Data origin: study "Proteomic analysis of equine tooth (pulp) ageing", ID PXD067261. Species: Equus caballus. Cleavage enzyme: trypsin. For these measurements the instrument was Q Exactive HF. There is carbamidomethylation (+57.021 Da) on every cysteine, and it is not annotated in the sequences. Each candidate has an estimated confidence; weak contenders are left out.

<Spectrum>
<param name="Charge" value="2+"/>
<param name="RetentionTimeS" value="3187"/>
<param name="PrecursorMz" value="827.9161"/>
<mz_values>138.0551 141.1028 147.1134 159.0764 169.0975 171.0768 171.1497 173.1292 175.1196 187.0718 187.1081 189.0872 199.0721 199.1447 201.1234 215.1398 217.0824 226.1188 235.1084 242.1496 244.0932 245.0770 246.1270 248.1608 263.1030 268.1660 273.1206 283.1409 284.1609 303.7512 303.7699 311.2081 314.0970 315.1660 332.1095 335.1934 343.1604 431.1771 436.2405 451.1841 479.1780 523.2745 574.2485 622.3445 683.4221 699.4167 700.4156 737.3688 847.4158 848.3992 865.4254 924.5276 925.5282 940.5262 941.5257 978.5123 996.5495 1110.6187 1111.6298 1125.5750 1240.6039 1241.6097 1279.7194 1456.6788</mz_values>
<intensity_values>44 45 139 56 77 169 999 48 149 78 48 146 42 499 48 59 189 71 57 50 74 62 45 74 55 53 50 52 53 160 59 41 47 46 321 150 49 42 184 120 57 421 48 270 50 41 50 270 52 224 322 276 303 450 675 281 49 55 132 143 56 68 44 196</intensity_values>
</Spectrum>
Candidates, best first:
1. VVSEDFLQDVSTSTK, probability 99%
Explained intensity: 63%
Source protein: Poly [ADP-ribose] polymerase (PARP1, A0A3Q2HCI1)
Position in protein: 453-467
Observed mass: 1653.818 Da
Order not fixed by the main ion series: S3-E4
Identified fragments:
y1	147.11
internal VS-18	169.10
internal ST-18	171.08
a2	171.15
internal VS	187.11
internal ST	189.09
internal SE-18	199.07
b2	199.14
internal SE	217.08
internal DF-28	235.11
internal LQ	242.15
internal QD	244.09
internal ED	245.08
y2	248.16
internal DF	263.10
b3-18	268.17
internal SED-18	314.10
internal SED	332.11
y3	335.19
internal QDV	343.16
internal VSED	431.18
y4	436.24
internal SEDF	479.18
y5	523.27
y6	622.34
y7	737.37
y8-18	847.42
y8-17	848.40
y8	865.43
y9	978.51
y10	1125.58
y11	1240.60
y11 M+1	1241.61
y13	1456.68